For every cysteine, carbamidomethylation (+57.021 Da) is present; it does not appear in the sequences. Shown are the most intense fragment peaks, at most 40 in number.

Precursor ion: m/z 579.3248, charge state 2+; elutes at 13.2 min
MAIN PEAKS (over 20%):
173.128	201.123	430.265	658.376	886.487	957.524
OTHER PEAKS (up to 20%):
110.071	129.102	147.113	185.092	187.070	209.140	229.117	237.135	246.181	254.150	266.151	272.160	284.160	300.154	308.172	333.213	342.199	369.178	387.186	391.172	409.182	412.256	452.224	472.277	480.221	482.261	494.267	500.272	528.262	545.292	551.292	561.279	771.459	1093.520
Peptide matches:
1. SLADILDPSVK | 99%
PTMs: none; Molecular formula: C51H88N12O18; Bonds covered: 9 of 10; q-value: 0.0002; Residues whose order the peaks leave open: S1-L2
Peak assignments: 129.102 -> y1-18; 147.113 -> y1; 173.128 -> a2; 185.092 -> internal PS; 187.070 -> internal AD; 201.123 -> b2; 229.117 -> internal DI; 246.181 -> y2; 254.150 -> b3-18; 266.151 -> internal PSV-18; 272.160 -> b3; 284.160 -> internal PSV; 300.154 -> internal LAD; 333.213 -> y3; 342.199 -> internal DIL; 369.178 -> b4-18; 387.186 -> b4; 412.256 -> y4-18; 430.265 -> y4; 472.277 -> a5; 482.261 -> b5-18; 500.272 -> b5; 528.262 -> y5-17; 545.292 -> y5; 658.376 -> y6; 771.459 -> y7; 886.487 -> y8; 957.524 -> y9

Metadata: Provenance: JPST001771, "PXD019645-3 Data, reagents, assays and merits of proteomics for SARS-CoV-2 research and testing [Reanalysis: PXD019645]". Sample conditions: material: cells. Protein digestion was performed with trypsin. Mass spectrometer: Orbitrap Fusion Lumos.